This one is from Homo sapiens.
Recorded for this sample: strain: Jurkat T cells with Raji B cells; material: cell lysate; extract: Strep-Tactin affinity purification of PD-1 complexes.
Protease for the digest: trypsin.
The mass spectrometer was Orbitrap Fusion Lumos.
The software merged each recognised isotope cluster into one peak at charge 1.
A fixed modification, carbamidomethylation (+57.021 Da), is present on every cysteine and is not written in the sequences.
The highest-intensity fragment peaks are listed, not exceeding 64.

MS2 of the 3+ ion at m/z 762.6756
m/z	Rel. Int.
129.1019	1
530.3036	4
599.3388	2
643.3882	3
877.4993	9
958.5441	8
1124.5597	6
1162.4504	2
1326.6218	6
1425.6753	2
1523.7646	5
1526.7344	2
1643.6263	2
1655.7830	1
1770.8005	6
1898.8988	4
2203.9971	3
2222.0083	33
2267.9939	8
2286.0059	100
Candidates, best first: {"[-17.0265]-QM[+15.9949]EKDETVSDCSPHIANIGR": 0.99}
Mods: cyclisation to pyroglutamate on the N-terminus and oxidation on M2
Formula: C92H148N28O36S2
Calculated mass: 2285.0052 Da
Protein match: F-actin-capping protein subunit beta (CAPZB, P47756)
Measured neutral mass: 2285.005 Da
Order taken from the database: Q1-E3, S9-D10, C11-S12, P13-H14, A16-R20
Peak identities:
* 2286.0059 = precursor
* 877.4993 = y8
* 1770.8005 = y16
* 1326.6218 = y12
* 1124.5597 = y10
* 1898.8988 = y17
* 530.3036 = y5
* 643.3882 = y6
* 1526.7344 = y14
* 1425.6753 = y13
* 1162.4504 = b10
* 1643.6263 = b14
* 1655.7830 = y15